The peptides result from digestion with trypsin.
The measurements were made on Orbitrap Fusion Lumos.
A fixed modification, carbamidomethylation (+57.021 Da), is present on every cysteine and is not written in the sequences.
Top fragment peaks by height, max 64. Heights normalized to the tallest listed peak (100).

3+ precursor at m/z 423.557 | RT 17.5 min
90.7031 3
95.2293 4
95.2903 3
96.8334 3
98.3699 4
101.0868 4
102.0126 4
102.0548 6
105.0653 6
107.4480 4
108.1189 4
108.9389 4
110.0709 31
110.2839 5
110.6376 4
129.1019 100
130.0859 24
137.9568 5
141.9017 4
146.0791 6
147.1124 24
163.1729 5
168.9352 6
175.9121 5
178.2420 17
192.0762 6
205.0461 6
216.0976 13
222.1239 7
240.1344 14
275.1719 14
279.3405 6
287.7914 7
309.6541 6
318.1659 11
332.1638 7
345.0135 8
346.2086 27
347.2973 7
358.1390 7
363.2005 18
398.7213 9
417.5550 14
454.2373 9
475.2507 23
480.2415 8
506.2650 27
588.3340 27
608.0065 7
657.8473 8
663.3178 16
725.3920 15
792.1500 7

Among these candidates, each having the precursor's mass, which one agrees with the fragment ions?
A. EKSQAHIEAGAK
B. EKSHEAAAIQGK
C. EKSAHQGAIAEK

Answer A: EKSQAHIEAGAK. Matched b and y ions: 9 for A, 2 for B and 3 for C.

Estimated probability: 0.99
Marked peaks:
147.1124 → y(1)
275.1719 → y(3)
346.2086 → y(4)
475.2507 → y(5)
588.3340 → y(6)
725.3920 → y(7)
363.2005 → y(7)²⁺
398.7213 → y(8)²⁺
506.2650 → y(10)²⁺
129.1019 → y(1)-H2O
130.0859 → y(1)-NH3
454.2373 → y(9)-NH3²⁺
240.1344 → b(2)-H2O
663.3178 → b(6)-H2O
332.1638 → b(6)-H2O²⁺
102.0548 → a(1)
417.5550 → parent-H2O³⁺
216.0976 → int. SQ
110.0709 → imm. H